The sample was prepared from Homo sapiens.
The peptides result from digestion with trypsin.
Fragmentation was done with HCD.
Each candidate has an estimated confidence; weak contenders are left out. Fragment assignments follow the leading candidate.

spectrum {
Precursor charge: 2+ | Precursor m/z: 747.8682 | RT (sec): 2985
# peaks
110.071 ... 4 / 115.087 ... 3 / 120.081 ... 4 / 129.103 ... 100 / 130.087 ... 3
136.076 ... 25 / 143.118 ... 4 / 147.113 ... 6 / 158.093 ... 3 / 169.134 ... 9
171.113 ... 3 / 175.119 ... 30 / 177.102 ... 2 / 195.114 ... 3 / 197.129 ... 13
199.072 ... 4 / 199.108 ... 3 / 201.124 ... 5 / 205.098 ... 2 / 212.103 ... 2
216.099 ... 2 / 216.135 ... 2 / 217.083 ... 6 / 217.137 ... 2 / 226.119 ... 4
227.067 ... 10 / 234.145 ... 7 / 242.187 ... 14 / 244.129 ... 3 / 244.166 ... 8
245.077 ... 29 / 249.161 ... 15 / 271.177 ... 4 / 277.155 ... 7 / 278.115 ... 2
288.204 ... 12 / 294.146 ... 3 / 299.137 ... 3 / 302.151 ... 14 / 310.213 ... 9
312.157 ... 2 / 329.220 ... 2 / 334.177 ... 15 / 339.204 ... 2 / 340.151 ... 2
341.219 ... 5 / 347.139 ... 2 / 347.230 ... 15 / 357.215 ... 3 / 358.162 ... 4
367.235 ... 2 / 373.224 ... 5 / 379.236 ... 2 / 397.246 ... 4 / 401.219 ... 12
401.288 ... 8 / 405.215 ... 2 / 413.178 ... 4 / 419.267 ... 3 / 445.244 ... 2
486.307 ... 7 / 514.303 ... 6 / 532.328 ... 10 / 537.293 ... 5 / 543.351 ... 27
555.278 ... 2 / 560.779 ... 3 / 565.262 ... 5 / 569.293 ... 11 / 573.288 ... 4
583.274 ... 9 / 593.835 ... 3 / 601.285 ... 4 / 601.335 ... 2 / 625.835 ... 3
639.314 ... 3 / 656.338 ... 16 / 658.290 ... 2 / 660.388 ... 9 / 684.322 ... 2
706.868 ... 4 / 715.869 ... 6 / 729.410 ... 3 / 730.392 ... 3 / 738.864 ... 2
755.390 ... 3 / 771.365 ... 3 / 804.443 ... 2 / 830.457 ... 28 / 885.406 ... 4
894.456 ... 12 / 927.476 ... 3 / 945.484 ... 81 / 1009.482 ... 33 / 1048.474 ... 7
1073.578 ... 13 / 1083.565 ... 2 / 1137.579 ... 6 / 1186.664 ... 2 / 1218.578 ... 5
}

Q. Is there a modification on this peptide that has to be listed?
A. Yes; oxidation on M6.

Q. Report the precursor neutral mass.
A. In daltons, 1493.722, from (m/z − 1.00728) × 2.

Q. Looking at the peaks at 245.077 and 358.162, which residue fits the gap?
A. A gap of 113.085 fits leucine or isoleucine (L/I), residue mass 113.084.

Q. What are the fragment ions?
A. {"158.093": "y1-NH3", "175.119": "y1", "217.083": "a2", "227.067": "b2-H2O", "245.077": "b2", "271.177": "y2-NH3", "288.204": "y2", "340.151": "b3-H2O", "347.139": "SQM internal", "357.215": "DLK internal", "358.162": "b3", "401.288": "y3", "532.328": "y4", "537.293": "y9-CH4SO++", "560.779": "y9-NH3++", "569.293": "y9++", "573.288": "a5", "583.274": "b5-H2O", "593.835": "y10-CH4SO++", "601.285": "b5", "625.835": "y10++", "660.388": "y5", "684.322": "b6-CH4SO", "715.869": "prec-CH4SO++", "729.410": "y6-H2O", "730.392": "y6-NH3", "738.864": "prec-H2O++", "830.457": "y7-CH4SO", "894.456": "y7", "945.484": "y8-CH4SO", "1009.482": "y8", "1073.578": "y9-CH4SO", "1137.579": "y9", "1186.664": "y10-CH4SO"}

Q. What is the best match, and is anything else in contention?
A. EDLKDM(ox)SQMILR, probability 0.99

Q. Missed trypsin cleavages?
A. 1 missed: after K4.